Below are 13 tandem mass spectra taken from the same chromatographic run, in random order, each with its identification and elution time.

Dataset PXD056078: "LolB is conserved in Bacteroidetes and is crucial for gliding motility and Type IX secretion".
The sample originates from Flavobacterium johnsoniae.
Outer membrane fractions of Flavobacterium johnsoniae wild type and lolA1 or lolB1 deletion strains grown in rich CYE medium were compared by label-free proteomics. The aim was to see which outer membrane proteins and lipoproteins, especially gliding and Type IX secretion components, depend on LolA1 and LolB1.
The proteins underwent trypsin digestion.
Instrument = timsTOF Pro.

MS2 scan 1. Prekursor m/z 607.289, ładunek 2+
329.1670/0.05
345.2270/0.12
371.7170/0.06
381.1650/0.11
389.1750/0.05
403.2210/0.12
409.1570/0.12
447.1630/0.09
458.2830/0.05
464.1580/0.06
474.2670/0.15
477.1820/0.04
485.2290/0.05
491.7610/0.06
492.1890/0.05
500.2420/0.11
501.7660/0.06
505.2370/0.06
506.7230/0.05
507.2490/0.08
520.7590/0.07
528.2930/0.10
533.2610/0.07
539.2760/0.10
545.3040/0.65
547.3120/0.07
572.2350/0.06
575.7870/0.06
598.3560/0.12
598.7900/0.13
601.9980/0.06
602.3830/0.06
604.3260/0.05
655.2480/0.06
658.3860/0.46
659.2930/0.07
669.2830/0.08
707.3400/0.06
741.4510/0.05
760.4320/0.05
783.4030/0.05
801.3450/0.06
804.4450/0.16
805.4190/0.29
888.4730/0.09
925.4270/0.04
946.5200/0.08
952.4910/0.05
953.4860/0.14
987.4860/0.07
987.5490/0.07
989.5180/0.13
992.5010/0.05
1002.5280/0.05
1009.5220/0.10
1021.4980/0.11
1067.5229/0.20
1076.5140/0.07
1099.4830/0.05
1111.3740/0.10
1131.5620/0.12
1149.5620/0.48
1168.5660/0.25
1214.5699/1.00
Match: M(ox)GGFM(ox)IAEVAR, 99%
Interpreted peaks:
y5	545.3040
y6	658.3860
y7	805.4190
y4	474.2670
b4	409.1570
y7++	403.2210
y3	345.2270
y9	1009.5220
b6	669.2830
y8	952.4910
b5-CH4SO	492.1890
y9-NH3	992.5010
Recorded at 32.1 min

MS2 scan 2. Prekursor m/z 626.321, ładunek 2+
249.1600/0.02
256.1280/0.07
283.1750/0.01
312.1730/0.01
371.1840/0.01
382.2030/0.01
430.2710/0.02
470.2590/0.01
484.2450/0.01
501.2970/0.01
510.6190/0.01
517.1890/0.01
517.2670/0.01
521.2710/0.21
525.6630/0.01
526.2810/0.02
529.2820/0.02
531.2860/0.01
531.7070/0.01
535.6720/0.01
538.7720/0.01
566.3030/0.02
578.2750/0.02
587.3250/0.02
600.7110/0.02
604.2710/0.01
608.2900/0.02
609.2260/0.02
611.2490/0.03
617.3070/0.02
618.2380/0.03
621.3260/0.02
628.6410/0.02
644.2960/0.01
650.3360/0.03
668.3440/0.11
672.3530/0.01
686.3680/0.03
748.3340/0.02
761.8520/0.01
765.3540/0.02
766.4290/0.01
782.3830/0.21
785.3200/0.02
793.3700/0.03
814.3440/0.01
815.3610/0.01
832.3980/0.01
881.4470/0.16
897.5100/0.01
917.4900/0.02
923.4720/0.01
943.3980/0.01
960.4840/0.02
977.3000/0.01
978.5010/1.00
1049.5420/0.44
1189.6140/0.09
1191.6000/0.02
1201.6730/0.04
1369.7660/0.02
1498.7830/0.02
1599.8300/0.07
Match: TTAPVNFPNYK, 99%
Interpreted peaks:
y8	978.5010
y9	1049.5420
y6	782.3830
y4	521.2710
y7	881.4470
y5	668.3440
b3-H2O	256.1280
precursor-H2O++	617.3070
y6-NH3	765.3540
b5	470.2590
Recorded at 30.3 min

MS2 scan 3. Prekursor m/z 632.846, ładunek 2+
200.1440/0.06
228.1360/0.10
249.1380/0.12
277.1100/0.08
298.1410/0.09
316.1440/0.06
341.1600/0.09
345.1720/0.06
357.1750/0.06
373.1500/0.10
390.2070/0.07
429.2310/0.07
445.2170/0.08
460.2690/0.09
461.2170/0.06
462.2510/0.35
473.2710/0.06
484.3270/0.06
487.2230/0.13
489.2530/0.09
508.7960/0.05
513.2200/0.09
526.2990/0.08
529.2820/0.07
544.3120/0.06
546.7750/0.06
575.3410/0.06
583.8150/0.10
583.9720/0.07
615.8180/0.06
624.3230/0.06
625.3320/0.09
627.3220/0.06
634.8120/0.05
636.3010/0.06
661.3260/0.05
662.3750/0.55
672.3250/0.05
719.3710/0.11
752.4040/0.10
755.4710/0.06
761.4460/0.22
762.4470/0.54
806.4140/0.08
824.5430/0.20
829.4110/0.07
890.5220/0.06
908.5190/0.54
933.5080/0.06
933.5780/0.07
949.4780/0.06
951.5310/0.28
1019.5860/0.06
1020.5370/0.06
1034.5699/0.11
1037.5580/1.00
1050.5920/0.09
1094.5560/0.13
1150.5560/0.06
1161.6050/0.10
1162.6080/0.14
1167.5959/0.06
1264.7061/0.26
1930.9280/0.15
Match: NIEFVSISIDK, 99%
Interpreted peaks:
y9	1037.5580
y6	662.3750
y8	908.5190
y4	462.2510
y7	761.4460
b4-NH3	487.2230
b2	228.1360
internal IEF	390.2070
y9-NH3	1020.5370
y5	575.3410
b3	357.1750
a2	200.1440
precursor-NH3++	624.3230
Recorded at 42.6 min

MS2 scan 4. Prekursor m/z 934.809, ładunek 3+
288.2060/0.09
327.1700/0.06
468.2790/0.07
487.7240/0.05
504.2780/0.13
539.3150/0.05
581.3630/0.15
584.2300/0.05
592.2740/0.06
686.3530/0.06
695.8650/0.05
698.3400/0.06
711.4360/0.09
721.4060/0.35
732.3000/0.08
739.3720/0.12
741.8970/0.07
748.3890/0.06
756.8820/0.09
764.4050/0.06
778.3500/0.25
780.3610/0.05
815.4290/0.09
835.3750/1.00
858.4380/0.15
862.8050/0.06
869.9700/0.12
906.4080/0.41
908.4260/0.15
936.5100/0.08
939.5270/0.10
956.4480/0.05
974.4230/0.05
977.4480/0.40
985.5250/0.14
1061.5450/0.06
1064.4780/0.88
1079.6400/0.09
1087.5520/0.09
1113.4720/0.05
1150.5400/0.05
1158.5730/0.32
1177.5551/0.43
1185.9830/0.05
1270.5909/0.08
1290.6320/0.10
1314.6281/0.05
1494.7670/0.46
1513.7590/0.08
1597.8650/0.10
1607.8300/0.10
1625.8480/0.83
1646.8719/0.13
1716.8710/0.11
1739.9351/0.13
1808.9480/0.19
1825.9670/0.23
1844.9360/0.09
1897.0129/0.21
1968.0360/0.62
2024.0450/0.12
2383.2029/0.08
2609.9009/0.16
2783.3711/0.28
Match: QKYPNDEVIAPGTVIISAAGNC(cam)TDIR, 99%
Interpreted peaks:
y7	835.3750
y10	1064.4780
b15	1625.8480
b19	1968.0360
b14-H2O	1494.7670
y11	1177.5551
y8	906.4080
y9	977.4480
b10	1158.5730
y6	778.3500
b17	1825.9670
b18	1897.0129
b17-NH3	1808.9480
y17++	858.4380
internal PGTVII	581.3630
y4	504.2780
b16++	869.9700
y12	1290.6320
a15	1597.8650
b15-H2O	1607.8300
y2	288.2060
b9	1087.5520
b14++	756.8820
y23	2383.2029
internal PGTVI	468.2790
b13-H2O++	698.3400
y13-H2O++	686.3530
b14-NH3++	748.3890
b21-NH3++	1061.5450
b25++	1314.6281
b8-H2O	956.4480
b8++	487.7240
Recorded at 41.7 min

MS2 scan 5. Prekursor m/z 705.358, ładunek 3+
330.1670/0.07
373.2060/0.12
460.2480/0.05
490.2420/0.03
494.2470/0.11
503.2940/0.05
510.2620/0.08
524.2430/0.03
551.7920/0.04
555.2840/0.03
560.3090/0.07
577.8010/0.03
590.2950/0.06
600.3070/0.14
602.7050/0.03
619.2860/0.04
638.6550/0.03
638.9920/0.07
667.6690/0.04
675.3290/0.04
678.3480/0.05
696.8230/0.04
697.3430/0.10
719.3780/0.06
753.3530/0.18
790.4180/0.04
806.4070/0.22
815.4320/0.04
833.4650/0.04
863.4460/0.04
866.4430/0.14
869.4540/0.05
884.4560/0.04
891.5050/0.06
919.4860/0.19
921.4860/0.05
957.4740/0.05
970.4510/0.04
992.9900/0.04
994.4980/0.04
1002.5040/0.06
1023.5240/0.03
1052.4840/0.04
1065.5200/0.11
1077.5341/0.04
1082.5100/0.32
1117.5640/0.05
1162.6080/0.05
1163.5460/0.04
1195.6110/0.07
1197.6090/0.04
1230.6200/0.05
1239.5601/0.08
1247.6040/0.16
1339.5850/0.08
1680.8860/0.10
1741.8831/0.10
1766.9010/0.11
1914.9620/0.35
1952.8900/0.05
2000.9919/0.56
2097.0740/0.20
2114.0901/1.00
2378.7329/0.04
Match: ISFSKDQILSELENHPEK, 99%
Interpreted peaks:
precursor	2114.0901
y17	2000.9919
y9	1082.5100
b7	806.4070
b8	919.4860
y6	753.3530
y7	866.4430
y3	373.2060
y15	1766.9010
b15	1741.8831
y4	510.2620
b10++	560.3090
y10	1195.6110
y16+++ isotope	638.9920
internal LSE	330.1670
b6	678.3480
y16++	957.4740
b11-H2O	1230.6200
b8++	460.2480
y17+++	667.6690
b10-NH3++	551.7920
y16+++	638.6550
Recorded at 38.6 min

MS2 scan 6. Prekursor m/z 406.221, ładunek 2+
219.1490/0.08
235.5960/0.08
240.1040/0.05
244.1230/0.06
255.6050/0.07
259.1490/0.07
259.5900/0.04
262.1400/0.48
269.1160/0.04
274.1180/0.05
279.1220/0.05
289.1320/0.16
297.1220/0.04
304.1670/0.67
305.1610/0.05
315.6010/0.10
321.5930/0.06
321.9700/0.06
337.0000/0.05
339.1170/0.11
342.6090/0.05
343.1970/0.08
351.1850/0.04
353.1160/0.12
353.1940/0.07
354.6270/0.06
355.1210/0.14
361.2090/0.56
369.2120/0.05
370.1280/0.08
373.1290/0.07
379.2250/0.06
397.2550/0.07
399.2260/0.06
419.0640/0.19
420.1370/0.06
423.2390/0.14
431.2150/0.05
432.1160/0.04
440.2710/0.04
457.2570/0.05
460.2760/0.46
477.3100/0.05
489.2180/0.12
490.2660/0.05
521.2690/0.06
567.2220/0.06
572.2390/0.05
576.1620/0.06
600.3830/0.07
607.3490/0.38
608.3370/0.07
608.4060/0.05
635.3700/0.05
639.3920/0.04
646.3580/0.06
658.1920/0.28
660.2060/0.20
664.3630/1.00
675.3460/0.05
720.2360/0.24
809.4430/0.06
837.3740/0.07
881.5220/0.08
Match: FGFVVDK, 99%
Interpreted peaks:
y6	664.3630
internal GFV	304.1670
y3	361.2090
y2	262.1400
y4	460.2760
y5	607.3490
y3-H2O	343.1970
y6-H2O	646.3580
Recorded at 32.5 min

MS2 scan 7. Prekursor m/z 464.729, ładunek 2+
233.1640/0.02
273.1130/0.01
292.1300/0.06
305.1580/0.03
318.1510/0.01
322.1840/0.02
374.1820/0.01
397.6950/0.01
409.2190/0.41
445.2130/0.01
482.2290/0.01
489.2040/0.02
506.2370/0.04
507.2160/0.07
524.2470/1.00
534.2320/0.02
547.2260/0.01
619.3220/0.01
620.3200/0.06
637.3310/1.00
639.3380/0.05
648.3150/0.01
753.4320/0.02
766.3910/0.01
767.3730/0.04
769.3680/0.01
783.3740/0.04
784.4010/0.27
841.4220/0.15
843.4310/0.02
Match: SGFIDSFR, 99%
Interpreted peaks:
y5	637.3310
y4	524.2470
y3	409.2190
y6	784.4010
y7	841.4220
y4-NH3	507.2160
b3	292.1300
y4-H2O	506.2370
y6-NH3	767.3730
y2-NH3	305.1580
y2	322.1840
y6-H2O	766.3910
y5-H2O	619.3220
Recorded at 34.3 min

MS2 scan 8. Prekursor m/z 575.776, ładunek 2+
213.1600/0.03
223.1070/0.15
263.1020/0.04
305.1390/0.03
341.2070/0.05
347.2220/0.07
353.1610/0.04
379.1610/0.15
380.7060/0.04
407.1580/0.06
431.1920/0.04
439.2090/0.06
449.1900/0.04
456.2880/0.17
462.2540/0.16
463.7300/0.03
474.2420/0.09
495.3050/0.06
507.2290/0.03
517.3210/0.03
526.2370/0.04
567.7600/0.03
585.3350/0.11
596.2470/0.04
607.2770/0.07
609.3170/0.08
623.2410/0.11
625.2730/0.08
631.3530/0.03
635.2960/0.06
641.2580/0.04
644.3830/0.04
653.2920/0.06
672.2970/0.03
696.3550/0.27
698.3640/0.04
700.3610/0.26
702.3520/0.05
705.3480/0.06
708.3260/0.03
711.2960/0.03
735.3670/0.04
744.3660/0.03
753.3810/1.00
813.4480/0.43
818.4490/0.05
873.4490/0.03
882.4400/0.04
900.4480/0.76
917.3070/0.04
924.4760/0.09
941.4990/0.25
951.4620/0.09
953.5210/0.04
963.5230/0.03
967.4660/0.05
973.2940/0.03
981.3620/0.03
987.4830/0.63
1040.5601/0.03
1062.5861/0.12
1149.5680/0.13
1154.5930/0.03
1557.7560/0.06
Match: YSFGSDFVTK, 98%
Interpreted peaks:
y7	753.3810
y8	900.4480
y9	987.4830
y6	696.3550
a2	223.1070
internal SFGS	379.1610
y5	609.3170
y3	347.2220
internal FGSD	407.1580
y7-H2O	735.3670
y8-H2O	882.4400
internal DF	263.1020
Recorded at 33.5 min

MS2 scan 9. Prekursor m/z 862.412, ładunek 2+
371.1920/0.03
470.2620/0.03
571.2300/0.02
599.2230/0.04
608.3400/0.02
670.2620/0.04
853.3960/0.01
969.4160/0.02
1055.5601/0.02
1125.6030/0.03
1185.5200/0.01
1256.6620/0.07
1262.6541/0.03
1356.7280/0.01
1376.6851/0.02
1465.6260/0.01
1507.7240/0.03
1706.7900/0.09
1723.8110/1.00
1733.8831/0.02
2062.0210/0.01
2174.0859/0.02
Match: TDMNHAGEIFSFNLK, 99%
Interpreted peaks:
precursor	1723.8110
b6	670.2620
b5	599.2230
y13	1507.7240
y11	1262.6541
y10	1125.6030
y12	1376.6851
a5	571.2300
y5	608.3400
b9	969.4160
b11-H2O	1185.5200
precursor-H2O++	853.3960
Recorded at 42.0 min

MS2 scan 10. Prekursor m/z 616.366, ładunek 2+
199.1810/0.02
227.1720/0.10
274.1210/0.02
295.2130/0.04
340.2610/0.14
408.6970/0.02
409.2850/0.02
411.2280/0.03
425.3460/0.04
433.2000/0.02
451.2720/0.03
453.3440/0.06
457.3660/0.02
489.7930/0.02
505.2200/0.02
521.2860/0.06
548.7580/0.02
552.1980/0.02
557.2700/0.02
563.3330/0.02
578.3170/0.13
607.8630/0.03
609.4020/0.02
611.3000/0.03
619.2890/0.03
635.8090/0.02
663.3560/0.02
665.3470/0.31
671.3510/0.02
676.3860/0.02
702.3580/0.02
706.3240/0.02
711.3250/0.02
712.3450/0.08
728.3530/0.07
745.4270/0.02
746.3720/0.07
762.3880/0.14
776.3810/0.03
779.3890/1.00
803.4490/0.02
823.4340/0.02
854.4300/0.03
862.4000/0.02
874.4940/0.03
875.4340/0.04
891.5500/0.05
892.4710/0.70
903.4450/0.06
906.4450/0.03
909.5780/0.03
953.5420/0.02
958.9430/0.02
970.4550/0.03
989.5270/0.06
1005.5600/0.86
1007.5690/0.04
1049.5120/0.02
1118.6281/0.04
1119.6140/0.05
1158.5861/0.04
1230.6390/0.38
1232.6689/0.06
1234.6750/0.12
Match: ILIINSGSSSIK, 99%
Interpreted peaks:
y8	779.3890
y10	1005.5600
y9	892.4710
y7	665.3470
b3	340.2610
y6	578.3170
b2	227.1720
y5	521.2860
b4	453.3440
y9-NH3	875.4340
a4	425.3460
y11	1118.6281
precursor-NH3++	607.8630
a2	199.1810
Recorded at 32.9 min

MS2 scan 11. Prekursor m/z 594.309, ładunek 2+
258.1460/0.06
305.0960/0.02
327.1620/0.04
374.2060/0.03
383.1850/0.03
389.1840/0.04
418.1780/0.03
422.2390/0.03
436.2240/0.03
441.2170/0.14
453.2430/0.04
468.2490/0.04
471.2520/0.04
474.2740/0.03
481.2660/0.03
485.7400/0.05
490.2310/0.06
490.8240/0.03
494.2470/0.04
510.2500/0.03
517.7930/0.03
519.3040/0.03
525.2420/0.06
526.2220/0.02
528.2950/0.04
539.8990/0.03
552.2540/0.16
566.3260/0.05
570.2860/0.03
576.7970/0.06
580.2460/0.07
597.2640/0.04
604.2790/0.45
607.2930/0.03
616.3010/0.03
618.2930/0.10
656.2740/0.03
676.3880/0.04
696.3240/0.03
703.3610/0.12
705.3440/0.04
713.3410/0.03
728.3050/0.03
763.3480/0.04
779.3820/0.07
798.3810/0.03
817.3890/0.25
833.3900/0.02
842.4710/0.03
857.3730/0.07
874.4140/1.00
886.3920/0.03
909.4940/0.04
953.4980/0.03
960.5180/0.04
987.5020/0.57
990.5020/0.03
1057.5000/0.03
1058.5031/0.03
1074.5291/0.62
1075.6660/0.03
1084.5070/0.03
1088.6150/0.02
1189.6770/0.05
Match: ISLGNVYYMK, 99%
Interpreted peaks:
y7	874.4140
y9	1074.5291
y8	987.5020
y4	604.2790
y6	817.3890
y3	441.2170
y5	703.3610
y7-NH3	857.3730
internal SLG	258.1460
b6-H2O	566.3260
y8-NH3++	485.7400
y8++	494.2470
b5-NH3	468.2490
y9-NH3 isotope	1058.5031
y9-NH3	1057.5000
Recorded at 37.1 min

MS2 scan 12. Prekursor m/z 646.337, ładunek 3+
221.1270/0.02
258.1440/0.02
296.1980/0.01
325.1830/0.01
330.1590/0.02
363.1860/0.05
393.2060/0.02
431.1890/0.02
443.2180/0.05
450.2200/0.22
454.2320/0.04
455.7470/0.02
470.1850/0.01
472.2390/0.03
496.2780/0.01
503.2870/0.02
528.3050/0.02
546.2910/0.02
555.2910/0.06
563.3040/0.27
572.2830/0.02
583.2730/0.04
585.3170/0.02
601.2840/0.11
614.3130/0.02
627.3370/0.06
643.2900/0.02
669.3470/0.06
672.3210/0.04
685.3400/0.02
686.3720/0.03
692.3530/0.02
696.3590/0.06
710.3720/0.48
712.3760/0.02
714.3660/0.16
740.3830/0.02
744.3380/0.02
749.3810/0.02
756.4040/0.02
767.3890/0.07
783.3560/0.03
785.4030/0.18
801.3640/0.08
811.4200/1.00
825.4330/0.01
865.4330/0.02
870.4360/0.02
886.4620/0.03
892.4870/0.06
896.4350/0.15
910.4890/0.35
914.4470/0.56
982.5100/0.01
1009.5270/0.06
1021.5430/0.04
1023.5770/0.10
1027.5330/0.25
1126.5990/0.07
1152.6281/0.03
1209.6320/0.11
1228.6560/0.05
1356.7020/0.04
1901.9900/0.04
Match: LGTAEEIAELVTFLSSEK, 99%
Interpreted peaks:
y7	811.4200
b9	914.4470
y6	710.3720
y8	910.4890
y5	563.3040
b10	1027.5330
y4	450.2200
b8	785.4030
b7	714.3660
b9-H2O	896.4350
b6	601.2840
b12-H2O	1209.6320
y9	1023.5770
b8-H2O	767.3890
b11	1126.5990
b7-H2O	696.3590
b10-H2O	1009.5270
y8-H2O	892.4870
y3	363.1860
b13-H2O	1356.7020
b5-H2O	454.2320
b6-H2O	583.2730
a7	686.3720
b5	472.2390
y9-H2O++	503.2870
y2-H2O	258.1440
y8++	455.7470
b4-H2O	325.1830
Recorded at 65.5 min

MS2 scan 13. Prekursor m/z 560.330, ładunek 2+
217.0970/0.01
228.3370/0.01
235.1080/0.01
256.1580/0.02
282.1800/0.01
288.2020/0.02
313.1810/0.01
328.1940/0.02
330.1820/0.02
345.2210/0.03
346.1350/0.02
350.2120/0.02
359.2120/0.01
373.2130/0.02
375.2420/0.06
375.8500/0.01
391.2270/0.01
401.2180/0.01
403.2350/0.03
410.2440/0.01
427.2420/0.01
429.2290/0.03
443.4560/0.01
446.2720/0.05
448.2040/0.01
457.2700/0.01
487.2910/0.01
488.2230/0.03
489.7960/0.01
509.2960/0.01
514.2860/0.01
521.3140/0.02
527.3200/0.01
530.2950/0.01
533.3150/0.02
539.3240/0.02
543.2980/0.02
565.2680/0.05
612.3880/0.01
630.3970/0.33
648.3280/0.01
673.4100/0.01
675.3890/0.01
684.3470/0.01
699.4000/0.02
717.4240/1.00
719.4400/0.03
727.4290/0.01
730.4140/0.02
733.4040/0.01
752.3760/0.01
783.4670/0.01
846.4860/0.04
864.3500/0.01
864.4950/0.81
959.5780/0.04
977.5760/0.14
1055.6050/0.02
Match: AALFSALTGLR, 99%
Interpreted peaks:
y7	717.4240
y8	864.4950
y6	630.3970
y9	977.5760
y4	446.2720
y9-H2O	959.5780
y8-H2O	846.4860
b4	403.2350
y3	345.2210
y7-H2O++	350.2120
b6-H2O	543.2980
y3-NH3	328.1940
y2	288.2020
internal FS-H2O	217.0970
internal FS	235.1080
y7++	359.2120
y6-H2O	612.3880
Recorded at 47.8 min